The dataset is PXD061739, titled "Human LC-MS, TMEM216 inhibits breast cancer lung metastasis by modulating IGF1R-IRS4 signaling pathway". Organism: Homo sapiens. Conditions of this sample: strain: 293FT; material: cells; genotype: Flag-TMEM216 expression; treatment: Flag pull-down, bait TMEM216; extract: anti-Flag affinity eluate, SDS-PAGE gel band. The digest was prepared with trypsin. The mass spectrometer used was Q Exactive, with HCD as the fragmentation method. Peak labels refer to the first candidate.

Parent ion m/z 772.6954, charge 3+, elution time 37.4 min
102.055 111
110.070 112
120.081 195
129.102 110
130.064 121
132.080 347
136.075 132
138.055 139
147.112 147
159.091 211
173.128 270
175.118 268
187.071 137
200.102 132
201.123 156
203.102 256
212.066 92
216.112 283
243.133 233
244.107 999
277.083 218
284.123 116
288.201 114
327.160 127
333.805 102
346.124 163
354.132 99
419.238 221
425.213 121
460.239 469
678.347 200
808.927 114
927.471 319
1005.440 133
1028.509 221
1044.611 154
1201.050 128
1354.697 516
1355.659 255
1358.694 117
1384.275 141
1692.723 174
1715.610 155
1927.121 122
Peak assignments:
175.118  y1 +R
288.201  y2 +L
419.238  y3 +M
927.471  y8
1028.509  y9 +T
1354.697  y12 +PTQ
244.107  b2 +GW
216.112  a2
102.055  imm E
110.070  imm H
159.091  imm W
Peptide candidates:
- GWLEAM[+15.9949]EEPTQTGSNLHMLR - good, 90%
Modifications: oxidation on M6 | Precursor mass error: -1.3 ppm | Share of listed intensity explained: 38% | Species: Homo sapiens | Residues whose order the peaks leave open: G1-W2, L3-E8, P9-Q11, G13-H17